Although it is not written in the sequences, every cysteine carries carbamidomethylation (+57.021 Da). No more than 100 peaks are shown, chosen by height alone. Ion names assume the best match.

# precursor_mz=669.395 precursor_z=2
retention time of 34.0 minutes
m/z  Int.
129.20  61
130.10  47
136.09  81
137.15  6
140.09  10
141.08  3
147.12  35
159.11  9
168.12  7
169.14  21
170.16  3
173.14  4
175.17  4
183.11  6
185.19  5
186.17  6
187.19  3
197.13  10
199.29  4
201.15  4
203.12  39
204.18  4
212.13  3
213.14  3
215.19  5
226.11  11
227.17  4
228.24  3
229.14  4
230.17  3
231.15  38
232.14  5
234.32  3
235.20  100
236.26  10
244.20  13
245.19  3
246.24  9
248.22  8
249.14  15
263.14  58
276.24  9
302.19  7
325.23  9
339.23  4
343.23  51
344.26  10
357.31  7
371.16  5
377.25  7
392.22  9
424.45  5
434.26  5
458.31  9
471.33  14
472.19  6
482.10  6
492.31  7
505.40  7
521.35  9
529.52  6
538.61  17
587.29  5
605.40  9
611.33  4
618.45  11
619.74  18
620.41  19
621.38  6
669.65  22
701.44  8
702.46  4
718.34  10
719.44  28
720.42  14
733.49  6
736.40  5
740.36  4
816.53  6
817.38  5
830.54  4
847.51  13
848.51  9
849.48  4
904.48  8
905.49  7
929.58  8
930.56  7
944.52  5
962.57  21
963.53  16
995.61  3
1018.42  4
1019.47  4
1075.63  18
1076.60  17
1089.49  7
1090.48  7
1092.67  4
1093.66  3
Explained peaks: 147.12 y1 +K, 246.24 y2 +V, 343.23 y3 +P, 471.33 y4 +K, 618.45 y5 +F, 719.44 y6 +T, 847.51 y7 +K, 962.57 y8 +D, 1075.63 y9 +L, 538.61 y9(2+), 263.14 b2 +VY, 720.42 b6, 995.61 b8 +FK, 1092.67 b9 +P, 129.20 y1-18, 229.14 y2-17, 325.23 y3-18, 701.44 y6-18, 830.54 y7-17, 944.52 y8-18, 235.20 a2, 136.09 imm(Y), 848.51 y7 M+1, 963.53 y8 M+1, 1093.66 b9 M+1
Possible identities:
1) VYLDKTFKPVK (99%)
Formula: C65H104N14O16 | Calculated monoisotopic mass: 1336.7755 Da | Intensity explained: 48% | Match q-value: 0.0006 | Residues whose order the peaks leave open: V1-Y2

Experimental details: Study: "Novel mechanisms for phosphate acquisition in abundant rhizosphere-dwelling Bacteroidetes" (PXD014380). The sample was prepared from Flavobacterium sp. 316. Recorded for this sample: strain: DSM2064 (UW101); treatment: phosphate deplete; dose: 50 µM KH2PO4; medium: Minimal A medium with glucose. The peptides come from proteins digested with trypsin. Instrument of acquisition: Orbitrap Fusion ETD. The fragment scans are low resolution (about ±0.5 m/z).